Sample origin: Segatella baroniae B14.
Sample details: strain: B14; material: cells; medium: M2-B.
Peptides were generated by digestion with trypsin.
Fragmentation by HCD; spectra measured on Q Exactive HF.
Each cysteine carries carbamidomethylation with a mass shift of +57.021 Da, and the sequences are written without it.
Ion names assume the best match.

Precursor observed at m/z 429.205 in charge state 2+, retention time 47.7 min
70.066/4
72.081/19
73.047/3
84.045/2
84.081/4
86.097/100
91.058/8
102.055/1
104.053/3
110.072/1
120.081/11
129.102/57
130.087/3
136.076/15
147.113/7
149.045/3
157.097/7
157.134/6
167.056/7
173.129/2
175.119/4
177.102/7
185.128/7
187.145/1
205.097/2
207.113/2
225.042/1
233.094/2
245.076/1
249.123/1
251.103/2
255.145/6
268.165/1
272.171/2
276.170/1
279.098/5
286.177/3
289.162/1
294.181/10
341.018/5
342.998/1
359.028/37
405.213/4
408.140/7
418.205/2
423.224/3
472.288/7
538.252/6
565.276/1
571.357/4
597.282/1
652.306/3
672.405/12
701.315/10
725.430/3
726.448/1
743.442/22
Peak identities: y1 = 147.11, y2 = 294.18, y3 = 423.22, y4 = 538.25, y5 = 701.32, b2 = 157.10, y1-NH3 = 130.09, y2-H2O = 276.17, y3-H2O = 405.21, a2 = 129.10, internal YDE = 408.14, V immonium = 72.08, E-H2O immonium = 84.05, K-NH3 immonium = 84.08, E immonium = 102.06, F immonium = 120.08, Y immonium = 136.08
Rank 1: GVYDEFK
Assignment confidence: 99%
Modified residues: none
Matched intensity: 37%
Bonds covered: 5 of 6
Precursor neutral mass: 856.395 Da
Order not shown by the fragments: G1-V2